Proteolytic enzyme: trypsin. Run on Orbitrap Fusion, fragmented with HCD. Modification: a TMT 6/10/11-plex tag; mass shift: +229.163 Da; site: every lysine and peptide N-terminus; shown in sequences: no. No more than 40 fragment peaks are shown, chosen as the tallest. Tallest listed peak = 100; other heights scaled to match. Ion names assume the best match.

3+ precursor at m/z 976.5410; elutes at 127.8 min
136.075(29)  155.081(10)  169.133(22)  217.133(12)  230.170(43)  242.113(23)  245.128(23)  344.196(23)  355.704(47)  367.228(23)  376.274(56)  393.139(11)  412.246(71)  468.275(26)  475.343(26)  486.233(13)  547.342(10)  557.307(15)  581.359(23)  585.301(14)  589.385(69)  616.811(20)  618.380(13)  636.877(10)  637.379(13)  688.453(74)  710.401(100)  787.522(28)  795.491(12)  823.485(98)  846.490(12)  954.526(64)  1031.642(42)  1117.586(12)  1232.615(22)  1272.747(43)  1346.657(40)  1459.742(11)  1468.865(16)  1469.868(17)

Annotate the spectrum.
376.27 = y(1), 475.34 = y(2), 589.39 = y(3), 688.45 = y(4), 787.52 = y(5), 1031.64 = y(7), 1272.75 = y(10), 636.88 = y(10)(2+), 1468.87 = y(12), 367.23 = b(1), 468.28 = b(2), 581.36 = b(3), 710.40 = b(4), 355.70 = b(4)(2+), 823.49 = b(5), 412.25 = b(5)(2+), 954.53 = b(6), 1117.59 = b(7), 1232.62 = b(8), 616.81 = b(8)(2+), 1346.66 = b(9), 1459.74 = b(10), 795.49 = a(5), 155.08 = int PG, 217.13 = int PF-CO, 242.11 = int PGS, 245.13 = int PF, 344.20 = int PFV, 393.14 = int YDN, 486.23 = int PGSPF, 557.31 = int PFVVN, 585.30 = int PGSPFV, 136.08 = Y immonium, 230.17 = tag ion, 637.38 = y(10)(2+) isotope, 1469.87 = y(12) isotope

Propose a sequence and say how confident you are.
HTIELMYDNIPVPGSPFVVNVK
Assignment confidence: almost certain

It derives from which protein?
Filamin-A (cher, Q9VEN1), residues 909 to 930.

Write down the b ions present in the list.
b1, b2, b3, b4, b5, b6, b7, b8, b9 and b10.

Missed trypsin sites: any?
Missed sites: 0.